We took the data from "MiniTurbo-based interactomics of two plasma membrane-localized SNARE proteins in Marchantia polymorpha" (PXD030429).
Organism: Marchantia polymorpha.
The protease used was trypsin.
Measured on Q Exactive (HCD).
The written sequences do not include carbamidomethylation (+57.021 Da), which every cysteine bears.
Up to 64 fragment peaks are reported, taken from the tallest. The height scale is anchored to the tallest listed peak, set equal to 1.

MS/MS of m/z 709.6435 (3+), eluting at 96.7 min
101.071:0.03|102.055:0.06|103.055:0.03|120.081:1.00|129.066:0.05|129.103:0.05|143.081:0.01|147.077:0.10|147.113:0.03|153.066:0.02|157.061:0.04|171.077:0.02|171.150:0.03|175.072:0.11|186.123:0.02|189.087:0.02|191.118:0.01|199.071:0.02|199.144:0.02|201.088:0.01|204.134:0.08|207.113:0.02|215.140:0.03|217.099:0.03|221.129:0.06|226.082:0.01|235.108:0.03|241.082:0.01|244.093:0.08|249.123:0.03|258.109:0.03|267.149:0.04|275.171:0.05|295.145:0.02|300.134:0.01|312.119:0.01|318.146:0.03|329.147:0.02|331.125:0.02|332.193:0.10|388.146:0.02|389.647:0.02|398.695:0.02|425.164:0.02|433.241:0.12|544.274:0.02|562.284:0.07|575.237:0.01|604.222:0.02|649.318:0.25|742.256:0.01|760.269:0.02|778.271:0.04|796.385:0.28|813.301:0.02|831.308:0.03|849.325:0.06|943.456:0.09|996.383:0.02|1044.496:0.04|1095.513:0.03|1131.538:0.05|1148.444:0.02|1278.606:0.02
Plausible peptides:
#1 SSSSGDQEAFSTFFSETGAGK 99%
Elemental formula: C90H131N23O37
Share of listed intensity explained: 88%
Order not fixed by the main ion series: S3-A9
What each peak is: {"Imm-F": 120.08, "y8": 796.39, "y7": 649.32, "y5": 433.24, "b2": 175.07, "a2": 147.08, "y4": 332.19, "y9": 943.46, "y2": 204.13, "b3-H2O": 244.09, "y6": 562.28, "int. TF-CO": 221.13, "Imm-E": 102.06, "b9": 849.33, "y1-H2O": 129.10, "int. GA": 129.07, "y3": 275.17, "y11": 1131.54, "y10": 1044.50, "b2-H2O": 157.06, "int. FF-CO": 267.15, "y1": 147.11, "int. FS": 235.11, "b9-H2O": 831.31, "int. TF": 249.12, "int. FS-H2O": 217.10, "int. QE": 258.11, "Imm-Q": 101.07, "int. ST-H2O": 171.08, "int. QEA": 329.15, "b5-H2O": 388.15, "b4-H2O": 331.13, "y8++": 398.70, "y6-H2O": 544.27, "b10": 996.38, "int. FS-CO": 207.11, "b8-H2O": 760.27, "y2-H2O": 186.12, "y12": 1278.61, "int. FF": 295.15, "int. ST": 189.09, "int. EA": 201.09}